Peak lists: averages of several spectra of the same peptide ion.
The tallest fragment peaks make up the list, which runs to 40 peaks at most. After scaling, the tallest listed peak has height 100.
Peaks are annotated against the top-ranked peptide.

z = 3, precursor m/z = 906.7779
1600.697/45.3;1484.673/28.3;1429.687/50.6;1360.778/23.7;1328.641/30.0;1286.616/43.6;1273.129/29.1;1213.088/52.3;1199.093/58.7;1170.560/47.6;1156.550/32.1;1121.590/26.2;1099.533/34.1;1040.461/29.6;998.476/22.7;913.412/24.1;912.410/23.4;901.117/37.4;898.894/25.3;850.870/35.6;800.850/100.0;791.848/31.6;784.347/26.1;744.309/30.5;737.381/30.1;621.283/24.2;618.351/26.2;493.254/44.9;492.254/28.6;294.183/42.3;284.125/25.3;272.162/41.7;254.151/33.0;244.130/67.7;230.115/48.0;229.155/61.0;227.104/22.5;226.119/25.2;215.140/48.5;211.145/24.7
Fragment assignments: 294.183 is y2 | 621.283 is b5 | 784.347 is b6 | 901.117 is precursor-NH3 3+ | 912.410 is b7 | 913.412 is b7 13C | 1040.461 is b8 | 1121.590 is y10 | 1156.550 is b20 2+ | 1213.088 is b21 2+ | 1286.616 is b22 2+ | 1484.673 is b12
Sequences that fit:
1. MRGEFYQQLTN[Deamidated]DLETARAEGLFK | 90%
Formula: C119H184N32O39S; Theoretical neutral mass: 2717.3119 Da; Share of listed intensity explained: 26%; Organism: Escherichia coli; Stretches of unproven order: M1-F5, L9-D12, E14-G20

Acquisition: Sample: Escherichia coli. Fragmentation by HCD.